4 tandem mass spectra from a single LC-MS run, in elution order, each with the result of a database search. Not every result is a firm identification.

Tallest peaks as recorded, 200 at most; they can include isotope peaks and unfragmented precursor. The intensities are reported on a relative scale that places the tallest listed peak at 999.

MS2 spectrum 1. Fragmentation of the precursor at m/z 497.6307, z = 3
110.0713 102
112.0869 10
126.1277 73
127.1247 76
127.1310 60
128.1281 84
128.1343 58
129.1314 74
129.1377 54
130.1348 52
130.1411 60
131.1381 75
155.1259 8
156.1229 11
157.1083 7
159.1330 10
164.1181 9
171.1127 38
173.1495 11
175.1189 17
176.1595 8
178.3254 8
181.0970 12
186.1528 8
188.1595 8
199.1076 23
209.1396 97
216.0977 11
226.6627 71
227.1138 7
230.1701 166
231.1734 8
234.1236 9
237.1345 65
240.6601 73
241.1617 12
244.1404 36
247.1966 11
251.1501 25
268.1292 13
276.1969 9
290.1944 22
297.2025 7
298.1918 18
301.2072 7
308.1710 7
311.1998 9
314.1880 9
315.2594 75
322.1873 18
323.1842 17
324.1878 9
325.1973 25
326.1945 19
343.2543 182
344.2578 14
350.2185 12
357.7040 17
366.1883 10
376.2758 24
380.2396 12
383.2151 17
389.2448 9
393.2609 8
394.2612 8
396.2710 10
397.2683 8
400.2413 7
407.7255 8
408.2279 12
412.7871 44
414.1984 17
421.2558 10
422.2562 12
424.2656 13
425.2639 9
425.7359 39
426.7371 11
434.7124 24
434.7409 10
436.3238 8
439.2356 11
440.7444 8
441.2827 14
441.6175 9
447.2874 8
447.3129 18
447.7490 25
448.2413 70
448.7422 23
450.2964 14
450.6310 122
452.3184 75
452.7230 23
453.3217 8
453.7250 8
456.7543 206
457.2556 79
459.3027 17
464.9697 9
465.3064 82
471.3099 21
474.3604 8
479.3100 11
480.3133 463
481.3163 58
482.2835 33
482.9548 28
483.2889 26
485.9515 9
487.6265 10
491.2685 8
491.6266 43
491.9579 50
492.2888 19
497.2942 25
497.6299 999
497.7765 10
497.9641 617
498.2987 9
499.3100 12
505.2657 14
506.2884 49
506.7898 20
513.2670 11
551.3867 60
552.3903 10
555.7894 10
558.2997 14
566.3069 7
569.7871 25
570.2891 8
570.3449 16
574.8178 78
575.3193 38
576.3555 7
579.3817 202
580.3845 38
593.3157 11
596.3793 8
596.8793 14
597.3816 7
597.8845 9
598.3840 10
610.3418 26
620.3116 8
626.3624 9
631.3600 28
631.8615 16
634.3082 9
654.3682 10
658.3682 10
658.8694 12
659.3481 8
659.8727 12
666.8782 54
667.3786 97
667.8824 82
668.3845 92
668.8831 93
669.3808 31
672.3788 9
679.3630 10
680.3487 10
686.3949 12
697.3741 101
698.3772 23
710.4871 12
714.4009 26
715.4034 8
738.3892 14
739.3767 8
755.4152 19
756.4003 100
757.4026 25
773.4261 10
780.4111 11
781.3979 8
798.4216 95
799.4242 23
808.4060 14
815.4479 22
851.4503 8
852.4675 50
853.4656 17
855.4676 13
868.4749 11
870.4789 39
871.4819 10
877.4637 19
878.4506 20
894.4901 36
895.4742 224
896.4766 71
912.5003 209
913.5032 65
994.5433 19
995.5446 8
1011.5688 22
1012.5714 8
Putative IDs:
1. [+229.1629]-LHVPTSQVRS[-18.0106]R (confidence 0.90)
Bonds covered: 10 of 10 | Source protein: Myotilin (Myot, Q9JIF9)
Ion assignments:
imm H	110.0713
imm R-NH3	112.0869
reporter	126.1277
reporter	127.1247
reporter	127.1310
reporter	128.1281
reporter	128.1343
reporter	129.1314
reporter	129.1377
reporter	130.1348
reporter	130.1411
reporter	131.1381
y1-H2O	157.1083
int. PT-CO	171.1127
y1	175.1189
int. PT-H2O	181.0970
int. PT	199.1076
int. HV-CO	209.1396
int. SQ	216.0977
y2-NH3	227.1138
whole tag	230.1701
whole tag iso1	231.1734
int. HV	237.1345
b2^2	240.6601
b2^2 iso1	241.1617
y2	244.1404
b3^2	290.1944
y5^2	314.1880
a1	315.2594
int. VRS[-18.0106]	325.1973
b1	343.2543
b1 iso1	344.2578
y6^2	357.7040
b5-H2O^2	380.2396
y3-NH3	383.2151
b5^2	389.2448
y3	400.2413
y7^2	408.2279
int. PTSQ	414.1984
y8-H2O^2	447.7490
y8-NH3^2	448.2413
y8-NH3^2 iso1	448.7422
a2	452.3184
a2 iso1	453.3217
y8^2	456.7543
y8^2 iso1	457.2556
b2	480.3133
b2 iso1	481.3163
y4-NH3	482.2835
precursor-H2O^3	491.6266
precursor-NH3^3	491.9579
precursor-NH3^3 iso1	492.2888
precursor^3	497.6299
precursor^3 iso1	497.9641
precursor^3 iso2	498.2987
y4	499.3100
y9^2	506.2884
y9^2 iso1	506.7898
int. PTSQV	513.2670
a3	551.3867
a3 iso1	552.3903
y10-NH3^2	566.3069
y10^2	574.8178
y10^2 iso1	575.3193
b3	579.3817
b3 iso1	580.3845
y5-NH3	610.3418
y6-NH3	697.3741
y6-NH3 iso1	698.3772
y6	714.4009
y6 iso1	715.4034
y7-NH3	798.4216
y7-NH3 iso1	799.4242
y7	815.4479
y8-H2O	894.4901
y8-NH3	895.4742
y8-NH3 iso1	896.4766
y8	912.5003
y8 iso1	913.5032
y9-NH3	994.5433
y9-NH3 iso1	995.5446
y9	1011.5688
y9 iso1	1012.5714

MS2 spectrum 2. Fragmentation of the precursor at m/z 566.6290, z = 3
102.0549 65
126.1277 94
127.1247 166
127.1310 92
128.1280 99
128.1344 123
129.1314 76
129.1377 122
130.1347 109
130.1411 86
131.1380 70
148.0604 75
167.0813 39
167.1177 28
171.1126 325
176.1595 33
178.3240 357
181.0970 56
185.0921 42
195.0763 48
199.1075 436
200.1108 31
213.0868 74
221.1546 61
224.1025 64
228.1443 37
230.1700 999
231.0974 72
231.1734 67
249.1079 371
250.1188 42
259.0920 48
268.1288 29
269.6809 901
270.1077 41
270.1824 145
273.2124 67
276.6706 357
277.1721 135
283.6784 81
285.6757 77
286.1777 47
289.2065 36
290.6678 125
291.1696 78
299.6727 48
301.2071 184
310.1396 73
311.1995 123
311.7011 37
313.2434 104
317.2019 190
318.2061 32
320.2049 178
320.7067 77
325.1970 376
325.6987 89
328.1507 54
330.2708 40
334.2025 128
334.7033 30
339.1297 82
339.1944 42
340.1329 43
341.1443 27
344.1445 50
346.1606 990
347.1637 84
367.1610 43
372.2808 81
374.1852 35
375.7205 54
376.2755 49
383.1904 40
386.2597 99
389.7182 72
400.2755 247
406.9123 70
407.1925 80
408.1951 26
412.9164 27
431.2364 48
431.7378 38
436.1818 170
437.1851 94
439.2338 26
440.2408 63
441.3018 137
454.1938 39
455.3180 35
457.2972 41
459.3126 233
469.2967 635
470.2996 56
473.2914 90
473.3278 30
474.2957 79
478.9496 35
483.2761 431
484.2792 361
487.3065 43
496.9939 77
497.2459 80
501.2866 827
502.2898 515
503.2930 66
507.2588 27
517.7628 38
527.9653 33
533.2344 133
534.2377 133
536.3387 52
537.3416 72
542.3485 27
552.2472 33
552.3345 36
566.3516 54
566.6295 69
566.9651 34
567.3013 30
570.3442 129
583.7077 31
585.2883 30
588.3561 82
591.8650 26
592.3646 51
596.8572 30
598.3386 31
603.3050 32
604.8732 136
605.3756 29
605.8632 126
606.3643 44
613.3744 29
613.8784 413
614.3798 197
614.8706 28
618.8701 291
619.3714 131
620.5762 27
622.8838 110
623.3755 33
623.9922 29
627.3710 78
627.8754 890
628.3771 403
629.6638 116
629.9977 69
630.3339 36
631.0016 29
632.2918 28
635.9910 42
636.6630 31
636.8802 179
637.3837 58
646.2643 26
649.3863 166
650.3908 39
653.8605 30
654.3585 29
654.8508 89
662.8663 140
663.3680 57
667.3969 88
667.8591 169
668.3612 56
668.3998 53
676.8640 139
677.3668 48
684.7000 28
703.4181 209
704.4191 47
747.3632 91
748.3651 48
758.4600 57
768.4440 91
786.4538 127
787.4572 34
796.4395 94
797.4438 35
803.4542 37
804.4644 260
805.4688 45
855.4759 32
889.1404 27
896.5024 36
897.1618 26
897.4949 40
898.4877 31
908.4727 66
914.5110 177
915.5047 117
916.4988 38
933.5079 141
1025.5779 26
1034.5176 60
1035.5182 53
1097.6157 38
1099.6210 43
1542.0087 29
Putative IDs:
1. [+229.1629]-AVS[+79.9663]PTETK[+229.1629]PTE (confidence 0.95)
Bonds covered: 8 of 10 | Source protein: Titin (Ttn, A2ASS6)
Ion assignments:
imm E	102.0549
reporter	126.1277
reporter	127.1247
reporter	127.1310
reporter	128.1280
reporter	128.1344
reporter	129.1314
reporter	129.1377
reporter	130.1347
reporter	130.1411
reporter	131.1380
y1	148.0604
whole tag	230.1700
y2-H2O	231.0974
whole tag iso1	231.1734
y2	249.1079
a1	273.2124
b1	301.2071
y3-H2O	328.1507
y3	346.1606
y3 iso1	347.1637
a2	372.2808
b2	400.2755
b3-H3PO4	469.2967
b3-H3PO4 iso1	470.2996
precursor^3	566.6295
precursor^3 iso1	566.9651
precursor^3 iso2	567.3013
int. ETK[+229.1629]-H2O	570.3442
int. ETK[+229.1629]	588.3561
b8-H3PO4^2	627.8754
b8-H3PO4^2 iso1	628.3771
b5-H3PO4	667.3969
b8-H2O^2	667.8591
b8-H2O^2 iso1	668.3612
b5-H3PO4 iso1	668.3998
b8^2	676.8640
b8^2 iso1	677.3668
y4	703.4181
y4 iso1	704.4191
b5-H2O	747.3632
b5-H2O iso1	748.3651
y5-H2O	786.4538
y5-H2O iso1	787.4572
b6-H3PO4	796.4395
b6-H3PO4 iso1	797.4438
y5	804.4644
y5 iso1	805.4688
y6	933.5079

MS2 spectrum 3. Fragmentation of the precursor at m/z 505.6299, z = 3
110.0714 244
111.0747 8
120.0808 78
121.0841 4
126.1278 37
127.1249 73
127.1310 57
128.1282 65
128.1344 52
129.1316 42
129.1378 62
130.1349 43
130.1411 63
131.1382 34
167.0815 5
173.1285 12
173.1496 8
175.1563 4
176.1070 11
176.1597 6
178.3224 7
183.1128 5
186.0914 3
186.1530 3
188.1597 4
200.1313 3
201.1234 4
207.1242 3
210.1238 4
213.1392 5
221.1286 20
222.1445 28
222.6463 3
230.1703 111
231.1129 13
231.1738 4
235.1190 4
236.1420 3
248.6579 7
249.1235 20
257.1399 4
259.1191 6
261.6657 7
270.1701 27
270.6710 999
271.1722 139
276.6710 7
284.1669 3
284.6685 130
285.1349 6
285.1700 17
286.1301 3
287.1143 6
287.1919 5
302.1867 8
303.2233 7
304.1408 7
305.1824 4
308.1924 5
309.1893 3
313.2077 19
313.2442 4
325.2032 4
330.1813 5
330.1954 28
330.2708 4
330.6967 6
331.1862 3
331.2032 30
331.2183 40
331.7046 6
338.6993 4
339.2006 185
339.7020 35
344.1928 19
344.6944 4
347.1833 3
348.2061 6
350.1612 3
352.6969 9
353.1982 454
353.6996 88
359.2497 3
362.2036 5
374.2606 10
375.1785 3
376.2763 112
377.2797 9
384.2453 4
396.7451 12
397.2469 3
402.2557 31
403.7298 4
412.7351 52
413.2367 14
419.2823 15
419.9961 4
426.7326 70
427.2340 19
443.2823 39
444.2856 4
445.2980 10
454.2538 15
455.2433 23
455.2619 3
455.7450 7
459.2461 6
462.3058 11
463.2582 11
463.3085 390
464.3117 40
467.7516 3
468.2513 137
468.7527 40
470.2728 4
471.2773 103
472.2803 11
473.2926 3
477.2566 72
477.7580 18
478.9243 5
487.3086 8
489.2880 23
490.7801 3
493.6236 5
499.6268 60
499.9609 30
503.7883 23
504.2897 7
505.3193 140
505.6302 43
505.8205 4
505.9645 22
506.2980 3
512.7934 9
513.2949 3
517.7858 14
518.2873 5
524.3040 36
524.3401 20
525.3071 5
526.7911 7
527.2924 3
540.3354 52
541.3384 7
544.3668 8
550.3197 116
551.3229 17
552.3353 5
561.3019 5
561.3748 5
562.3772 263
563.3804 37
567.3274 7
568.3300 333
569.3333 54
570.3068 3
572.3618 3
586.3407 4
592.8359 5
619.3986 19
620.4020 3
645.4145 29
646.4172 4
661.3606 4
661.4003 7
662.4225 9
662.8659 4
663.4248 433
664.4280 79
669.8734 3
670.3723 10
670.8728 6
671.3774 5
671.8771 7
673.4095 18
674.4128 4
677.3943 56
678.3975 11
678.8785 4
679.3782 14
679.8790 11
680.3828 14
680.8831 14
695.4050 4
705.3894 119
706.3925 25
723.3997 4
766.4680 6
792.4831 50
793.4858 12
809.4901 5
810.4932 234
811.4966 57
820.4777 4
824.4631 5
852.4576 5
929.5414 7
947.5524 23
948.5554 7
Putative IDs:
1. [+229.1629]-TAS[-18.0106]PHFTVSK[+229.1629] (confidence 0.80)
2. anything else (confidence 0.20)
Ion assignments:
imm H	110.0714
imm H iso1	111.0747
imm F	120.0808
imm F iso1	121.0841
reporter	126.1278
reporter	127.1249
reporter	127.1310
reporter	128.1282
reporter	128.1344
reporter	129.1316
reporter	129.1378
reporter	130.1349
reporter	130.1411
reporter	131.1382
int. S[-18.0106]P	167.0815
int. TV-CO	173.1285
int. TV-H2O	183.1128
int. TV	201.1234
int. PH-CO	207.1242
int. FT-CO	221.1286
whole tag	230.1703
int. FT-H2O	231.1129
whole tag iso1	231.1738
int. PH	235.1190
int. FT	249.1235
int. HF-CO	257.1399
int. HF	285.1349
int. S[-18.0106]PH-H2O	286.1301
a1	303.2233
int. S[-18.0106]PH	304.1408
b1	331.2183
b5-H2O^2	344.1928
b5-H2O^2 iso1	344.6944
b5^2	353.1982
b5^2 iso1	353.6996
y1-NH3	359.2497
a2	374.2606
int. AS[-18.0106]PH	375.1785
y1	376.2763
y1 iso1	377.2797
b2-H2O	384.2453
y5-H2O^2	396.7451
y5-H2O^2 iso1	397.2469
b2	402.2557
b6^2	426.7326
b6^2 iso1	427.2340
a3	443.2823
a3 iso1	444.2856
y2-H2O	445.2980
y2	463.3085
y2 iso1	464.3117
b7-H2O^2	468.2513
b7-H2O^2 iso1	468.7527
b3	471.2773
b3 iso1	472.2803
b7^2	477.2566
b7^2 iso1	477.7580
precursor-H2O^3	499.6268
precursor-H2O^3 iso1	499.9609
precursor^3	505.6302
precursor^3 iso1	505.9645
precursor^3 iso2	506.2980
b8-H2O^2	517.7858
b8-H2O^2 iso1	518.2873
b8^2	526.7911
b8^2 iso1	527.2924
a4	540.3354
a4 iso1	541.3384
y3-H2O	544.3668
b4-H2O	550.3197
b4-H2O iso1	551.3229
b9-H2O^2	561.3019
y3	562.3772
y3 iso1	563.3804
b4	568.3300
b4 iso1	569.3333
b9^2	570.3068
y9^2	592.8359
y4-H2O	645.4145
y4-H2O iso1	646.4172
y4	663.4248
y4 iso1	664.4280
a5	677.3943
a5 iso1	678.3975
b5	705.3894
b5 iso1	706.3925
y5-H2O	792.4831
y5-H2O iso1	793.4858
y5	810.4932
y5 iso1	811.4966
a6	824.4631
b6	852.4576
y6-H2O	929.5414
y6	947.5524
y6 iso1	948.5554

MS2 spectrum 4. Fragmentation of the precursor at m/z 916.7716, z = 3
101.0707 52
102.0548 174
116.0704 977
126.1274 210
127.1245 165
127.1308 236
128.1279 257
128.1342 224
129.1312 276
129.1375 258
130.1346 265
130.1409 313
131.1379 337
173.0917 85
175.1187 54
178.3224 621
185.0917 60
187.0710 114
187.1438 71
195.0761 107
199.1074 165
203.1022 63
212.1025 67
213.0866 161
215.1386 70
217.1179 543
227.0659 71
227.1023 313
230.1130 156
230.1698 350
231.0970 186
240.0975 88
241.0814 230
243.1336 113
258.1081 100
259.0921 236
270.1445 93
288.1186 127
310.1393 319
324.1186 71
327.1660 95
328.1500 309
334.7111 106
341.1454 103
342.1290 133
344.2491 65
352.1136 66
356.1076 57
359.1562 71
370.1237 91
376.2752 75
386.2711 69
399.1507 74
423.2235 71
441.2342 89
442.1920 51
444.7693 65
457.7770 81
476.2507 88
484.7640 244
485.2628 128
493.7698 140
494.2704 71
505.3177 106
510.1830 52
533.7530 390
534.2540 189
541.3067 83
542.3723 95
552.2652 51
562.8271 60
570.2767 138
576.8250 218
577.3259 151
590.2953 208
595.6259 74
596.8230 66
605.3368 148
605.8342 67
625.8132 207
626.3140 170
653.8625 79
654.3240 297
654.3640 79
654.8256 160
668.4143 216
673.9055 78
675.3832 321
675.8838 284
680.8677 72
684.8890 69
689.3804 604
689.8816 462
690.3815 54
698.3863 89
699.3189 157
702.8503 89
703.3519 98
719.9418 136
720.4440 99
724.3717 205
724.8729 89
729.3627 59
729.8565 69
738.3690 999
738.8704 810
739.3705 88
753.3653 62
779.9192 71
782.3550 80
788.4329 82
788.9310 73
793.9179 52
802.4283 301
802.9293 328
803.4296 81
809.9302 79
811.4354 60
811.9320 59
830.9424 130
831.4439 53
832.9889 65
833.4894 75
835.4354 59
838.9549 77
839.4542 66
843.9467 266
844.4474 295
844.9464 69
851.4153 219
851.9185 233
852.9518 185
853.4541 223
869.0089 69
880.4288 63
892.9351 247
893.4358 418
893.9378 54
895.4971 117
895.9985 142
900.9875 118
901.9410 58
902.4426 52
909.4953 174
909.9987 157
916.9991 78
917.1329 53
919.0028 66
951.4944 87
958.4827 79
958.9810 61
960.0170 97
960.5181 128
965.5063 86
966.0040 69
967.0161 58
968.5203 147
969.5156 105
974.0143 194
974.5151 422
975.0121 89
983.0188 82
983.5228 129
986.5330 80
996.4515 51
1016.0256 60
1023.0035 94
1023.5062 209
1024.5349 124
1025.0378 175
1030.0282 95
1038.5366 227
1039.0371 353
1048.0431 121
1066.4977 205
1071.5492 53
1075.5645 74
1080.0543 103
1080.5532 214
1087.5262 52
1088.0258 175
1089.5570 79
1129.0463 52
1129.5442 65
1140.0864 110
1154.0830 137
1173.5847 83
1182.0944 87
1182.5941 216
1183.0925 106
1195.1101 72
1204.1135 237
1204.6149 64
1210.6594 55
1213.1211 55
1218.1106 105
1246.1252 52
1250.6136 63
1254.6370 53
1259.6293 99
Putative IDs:
1. [+229.1629]-RRGS[+79.9663]GQDLAGPAPETLEQ[+0.9840]TEGATP (confidence 0.85)
2. anything else (confidence 0.15)
Bonds covered: 15 of 23 | Source protein: 3',5'-cyclic-AMP phosphodiesterase 7B (Pde7b, Q9QXQ1)
Ion assignments:
imm Q	101.0707
imm E	102.0548
y1	116.0704
reporter	126.1274
reporter	127.1245
reporter	127.1308
reporter	128.1279
reporter	128.1342
reporter	129.1312
reporter	129.1375
reporter	130.1346
reporter	130.1409
reporter	131.1379
int. AT	173.0917
int. EG	187.0710
int. TL-CO	187.1438
y2-H2O	199.1074
int. ET-CO	203.1022
int. GAT-H2O	212.1025
int. ET-H2O	213.0866
int. TL	215.1386
y2	217.1179
int. PE	227.1023
int. GAT	230.1130
whole tag	230.1698
int. ET	231.0970
int. EGA-H2O	240.0975
int. EQ[+0.9840]-H2O	241.0814
int. LE	243.1336
int. EGA	258.1081
int. EQ[+0.9840]	259.0921
y3-H2O	270.1445
int. TEG	288.1186
int. PET-H2O	310.1393
y4-H2O	327.1660
int. PET	328.1500
b4-H3PO4^2	334.7111
int. TEGA	359.1562
b1	386.2711
int. PETL	441.2342
b7-H3PO4^2	484.7640
b7-H3PO4^2 iso1	485.2628
b7^2	533.7530
b7^2 iso1	534.2540
b8-H3PO4^2	541.3067
b2	542.3723
int. PETLE	570.2767
b9-H3PO4^2	576.8250
b9-H3PO4^2 iso1	577.3259
b8^2	590.2953
b10-H3PO4^2	605.3368
b10-H3PO4^2 iso1	605.8342
b9^2	625.8132
b9^2 iso1	626.3140
b11-H3PO4^2	653.8625
b10^2	654.3240
b11-H3PO4^2 iso1	654.3640
b10^2 iso1	654.8256
b4-H3PO4	668.4143
b12-H3PO4^2	689.3804
b12-H3PO4^2 iso1	689.8816
b12-H3PO4^2 iso2	690.3815
int. PETLEQ[+0.9840]	699.3189
b11^2	702.8503
b11^2 iso1	703.3519
b12-H2O^2	729.3627
b12-NH3^2	729.8565
b12^2	738.3690
b12^2 iso1	738.8704
b12^2 iso2	739.3705
b14-H3PO4^2	802.4283
b14-H3PO4^2 iso1	802.9293
b14-H3PO4^2 iso2	803.4296
b14^2	851.4153
b14^2 iso1	851.9185
b15-H3PO4^2	852.9518
b15-H3PO4^2 iso1	853.4541
b15-H2O^2	892.9351
b15-H2O^2 iso1	893.4358
b15-H2O^2 iso2	893.9378
b15^2	901.9410
b15^2 iso1	902.4426
b16-H3PO4^2	909.4953
b16-H3PO4^2 iso1	909.9987
b16^2	958.4827
b16^2 iso1	958.9810
b7-H3PO4	968.5203
b7-H3PO4 iso1	969.5156
b17-H3PO4^2	974.0143
b17-H3PO4^2 iso1	974.5151
b17-H3PO4^2 iso2	975.0121
b17^2	1023.0035
b17^2 iso1	1023.5062
b18-H3PO4^2	1038.5366
b18-H3PO4^2 iso1	1039.0371
b7	1066.4977
b18^2	1087.5262
b19-H2O^2	1129.0463
b19-H2O^2 iso1	1129.5442
b21-H3PO4^2	1182.0944
b21-H3PO4^2 iso1	1182.5941
b21-H3PO4^2 iso2	1183.0925
b9	1250.6136

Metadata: Organism(s): Mus musculus. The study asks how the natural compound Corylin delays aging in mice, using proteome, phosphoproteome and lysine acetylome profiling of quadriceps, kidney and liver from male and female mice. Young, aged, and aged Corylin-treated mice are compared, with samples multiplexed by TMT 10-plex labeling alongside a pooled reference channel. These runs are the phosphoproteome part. The protease used was trypsin. Acquisition instrument: Orbitrap Fusion Lumos.